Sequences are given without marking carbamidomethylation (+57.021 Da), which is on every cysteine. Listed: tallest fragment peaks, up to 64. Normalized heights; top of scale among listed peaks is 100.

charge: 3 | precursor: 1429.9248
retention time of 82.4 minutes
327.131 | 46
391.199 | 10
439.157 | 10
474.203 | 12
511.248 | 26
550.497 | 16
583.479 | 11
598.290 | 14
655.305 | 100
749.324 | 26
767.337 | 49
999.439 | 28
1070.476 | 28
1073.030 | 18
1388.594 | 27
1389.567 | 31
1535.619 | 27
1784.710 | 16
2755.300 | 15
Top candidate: DGEHQTVMM(ox)GWTGDNGDPDNFFATLFSCAASEQGSNYSK
Estimated confidence: tentative
Other candidates: DGEHQTVM(ox)MGWTGDNGDPDNFFATLFSCAASEQGSNYSK (speculative)
These differ only in where the modification sits.
Neutral mass: 4286.753 Da
Fragment annotation for the leading candidate:
655.305	y6+
767.337	b7+
327.131	int(PDN)
1389.567	b12+
1070.476	y10+
999.439	y9+
1388.594	y13+
1535.619	y14+
511.248	y4+
749.324	b7-H2O+
598.290	y5+
474.203	int(PDNF)
439.157	b4+

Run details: Conditions of this sample: organism: Bacillus sp. The enzyme used for digestion was trypsin.